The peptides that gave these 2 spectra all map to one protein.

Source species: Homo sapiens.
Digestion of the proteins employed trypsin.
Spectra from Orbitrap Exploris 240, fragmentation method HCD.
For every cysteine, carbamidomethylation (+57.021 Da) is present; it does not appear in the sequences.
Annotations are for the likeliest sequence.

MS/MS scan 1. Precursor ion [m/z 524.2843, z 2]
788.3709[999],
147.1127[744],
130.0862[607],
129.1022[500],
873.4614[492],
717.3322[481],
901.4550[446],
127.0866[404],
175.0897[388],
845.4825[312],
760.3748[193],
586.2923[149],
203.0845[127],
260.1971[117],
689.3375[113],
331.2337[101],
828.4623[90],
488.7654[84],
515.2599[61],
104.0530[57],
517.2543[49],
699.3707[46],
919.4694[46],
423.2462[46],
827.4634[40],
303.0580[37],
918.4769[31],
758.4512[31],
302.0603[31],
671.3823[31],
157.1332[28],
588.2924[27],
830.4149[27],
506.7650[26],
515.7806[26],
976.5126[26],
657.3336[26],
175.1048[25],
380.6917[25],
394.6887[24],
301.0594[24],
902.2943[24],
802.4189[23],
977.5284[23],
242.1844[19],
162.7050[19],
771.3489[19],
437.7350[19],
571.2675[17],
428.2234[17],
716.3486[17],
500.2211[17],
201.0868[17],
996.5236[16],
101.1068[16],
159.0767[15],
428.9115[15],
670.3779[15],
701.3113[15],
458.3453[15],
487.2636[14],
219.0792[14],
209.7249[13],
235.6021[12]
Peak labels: 101.11 (imm. K), 104.05 (imm. M), 129.10 (y1-H2O), 130.09 (y1-NH3), 147.11 (y1), 159.08 (internal-SA), 175.09 (a2), 201.09 (internal-AE), 203.08 (b2), 219.08 (internal-MS), 242.18 (y2-H2O), 260.20 (y2), 331.23 (y3), 394.69 (b8^2+), 423.25 (y8^2+), 428.22 (internal-ARAE), 488.77 (y9^2+), 517.25 (b5), 571.27 (b6-NH3), 588.29 (b6), 689.34 (a7), 717.33 (b7), 758.45 (y7), 760.37 (a8), 771.35 (b8-NH3), 788.37 (b8), 828.46 (y8-NH3), 845.48 (y8), 873.46 (a9), 901.46 (b9)
Proposed peptide: AMSARAEAIK
Assignment confidence: almost certain, 99%

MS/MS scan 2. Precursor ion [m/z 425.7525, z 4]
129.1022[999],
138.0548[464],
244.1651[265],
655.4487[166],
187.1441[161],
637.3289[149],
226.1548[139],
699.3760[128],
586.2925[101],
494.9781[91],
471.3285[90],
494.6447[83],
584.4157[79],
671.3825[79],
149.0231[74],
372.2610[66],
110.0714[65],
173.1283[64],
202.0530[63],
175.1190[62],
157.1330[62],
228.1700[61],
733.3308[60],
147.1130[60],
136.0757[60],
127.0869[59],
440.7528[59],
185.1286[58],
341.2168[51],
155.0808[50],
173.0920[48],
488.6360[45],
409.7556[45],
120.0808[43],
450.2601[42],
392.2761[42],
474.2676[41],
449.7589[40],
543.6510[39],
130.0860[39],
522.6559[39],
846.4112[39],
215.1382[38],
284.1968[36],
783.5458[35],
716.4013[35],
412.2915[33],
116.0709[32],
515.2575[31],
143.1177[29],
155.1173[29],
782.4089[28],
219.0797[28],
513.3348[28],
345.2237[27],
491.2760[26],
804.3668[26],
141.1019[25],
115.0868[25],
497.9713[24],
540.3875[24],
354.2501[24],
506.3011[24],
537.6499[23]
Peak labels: 129.10 (y1-H2O), 130.09 (y1-NH3), 147.11 (y1), 155.08 (b2-CH4SO), 219.08 (b2), 226.15 (y2-H2O), 244.17 (y2), 284.20 (y5-NH3^2+), 354.25 (y3-H2O), 372.26 (y3), 392.28 (y7^2+), 409.76 (precursor-CH4SO^4+), 412.29 (internal-KALV), 471.33 (y4), 494.64 (y14^3+), 494.98 (y14^3+ isotope), 543.65 (y15^3+), 584.42 (y5), 655.45 (y6), 733.33 (b7), 783.55 (y7), 804.37 (b8)
Proposed peptide: AM[Oxidation]SARAEAIKALVKPK
Assignment confidence: almost certain, 99%

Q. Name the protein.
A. Large ribosomal subunit protein eL29 (RPL29, P47914).

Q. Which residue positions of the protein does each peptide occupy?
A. AMSARAEAIK (64-73), AMSARAEAIKALVKPK (64-79).

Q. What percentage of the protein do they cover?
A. 10% of the sequence (16 out of 159 residues).